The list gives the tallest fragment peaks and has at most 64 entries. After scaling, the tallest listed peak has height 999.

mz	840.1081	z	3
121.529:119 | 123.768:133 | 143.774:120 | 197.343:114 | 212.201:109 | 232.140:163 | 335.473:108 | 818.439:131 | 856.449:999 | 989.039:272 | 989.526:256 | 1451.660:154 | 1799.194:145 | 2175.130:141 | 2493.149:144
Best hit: EANNIIWDHKLNTLPIVAEDGR, probability 0.60
Neutral mass: 2517.302 Da
Peak labels: y8 = 856.449 | y17(2+) = 989.039 | y2 = 232.140

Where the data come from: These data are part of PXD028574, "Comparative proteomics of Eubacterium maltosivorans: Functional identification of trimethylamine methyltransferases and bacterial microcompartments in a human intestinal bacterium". In terms of species, the sample is from Eubacterium maltosivorans. Recorded for this sample: material: cells; medium: basal medium with 2.5 g/L peptone and 2.5 g/L yeast extract; time: late exponential phase. The proteins underwent trypsin digestion. Run on Orbitrap Exploris 480, fragmented with HCD.